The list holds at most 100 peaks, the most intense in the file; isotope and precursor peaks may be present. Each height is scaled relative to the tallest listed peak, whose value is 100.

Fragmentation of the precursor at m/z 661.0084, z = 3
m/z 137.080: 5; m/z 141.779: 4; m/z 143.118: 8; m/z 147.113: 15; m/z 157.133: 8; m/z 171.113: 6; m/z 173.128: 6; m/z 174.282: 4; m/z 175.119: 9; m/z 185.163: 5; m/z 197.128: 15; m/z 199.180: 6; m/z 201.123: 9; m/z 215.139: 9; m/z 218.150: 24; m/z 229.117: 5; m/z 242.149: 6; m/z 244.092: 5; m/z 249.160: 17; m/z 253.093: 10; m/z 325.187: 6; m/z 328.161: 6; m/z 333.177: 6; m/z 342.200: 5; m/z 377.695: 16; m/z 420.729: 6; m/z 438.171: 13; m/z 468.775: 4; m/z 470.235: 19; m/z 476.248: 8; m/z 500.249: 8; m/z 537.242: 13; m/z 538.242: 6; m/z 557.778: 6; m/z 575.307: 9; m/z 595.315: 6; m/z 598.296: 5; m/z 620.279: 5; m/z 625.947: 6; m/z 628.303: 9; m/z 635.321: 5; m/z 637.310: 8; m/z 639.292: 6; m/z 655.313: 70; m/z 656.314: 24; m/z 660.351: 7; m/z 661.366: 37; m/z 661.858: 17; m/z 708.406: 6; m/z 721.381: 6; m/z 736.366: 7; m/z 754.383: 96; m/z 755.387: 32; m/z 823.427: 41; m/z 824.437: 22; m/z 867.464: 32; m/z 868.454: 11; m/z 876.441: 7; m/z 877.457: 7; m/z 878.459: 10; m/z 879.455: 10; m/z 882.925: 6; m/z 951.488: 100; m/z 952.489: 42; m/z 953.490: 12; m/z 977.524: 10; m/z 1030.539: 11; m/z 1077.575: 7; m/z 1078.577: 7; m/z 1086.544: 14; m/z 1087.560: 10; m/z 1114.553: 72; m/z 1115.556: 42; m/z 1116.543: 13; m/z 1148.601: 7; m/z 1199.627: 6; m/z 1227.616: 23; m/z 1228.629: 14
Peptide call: [-17.0265]-QIVDRLDQYIVGQHDAK [0.99]
Modifications: cyclisation to pyroglutamate on the N-terminus
Monoisotopic mass: 1980.0065 Da
Precursor mass error: -1.6 ppm
Matched intensity: 67%
Backbone bonds with an ion: 12 of 16
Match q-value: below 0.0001
Protein's organism: Bacillus atrophaeus
Order not fixed by the main ion series: Q1-R5
Fragment assignments: 147.113 is y(1), 197.128 is a(2), 201.123 is y(2)-NH3, 218.150 is y(2), 229.117 is internal LD, 244.092 is internal DQ, 253.093 is internal HD, 328.161 is y(6)²⁺, 333.177 is y(3), 377.695 is y(7)²⁺, 438.171 is internal GQHD, 470.235 is y(4), 476.248 is b(8)²⁺, 500.249 is internal DRLD, 557.778 is b(9)²⁺, 595.315 is b(5), 598.296 is y(5), 628.303 is y(11)-H2O²⁺, 637.310 is y(11)²⁺, 655.313 is y(6), 656.314 is y(6) isotope, 708.406 is b(6), 736.366 is y(7)-H2O, 754.383 is y(7), 755.387 is y(7) isotope, 823.427 is b(7), 824.437 is b(7) isotope, 867.464 is y(8), 951.488 is b(8), 952.489 is b(8) isotope, 953.490 is b(8) 2nd isotope, 1030.539 is y(9), 1114.553 is b(9), 1115.556 is b(9) isotope

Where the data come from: The specimen is from Bacillus atrophaeus ATCC 9372. Sample details: strain: ATCC 9372; material: spores; extract: SDS-PAGE single band, trypsin digest. The peptides result from digestion with trypsin. For these measurements the instrument was Q Exactive HF.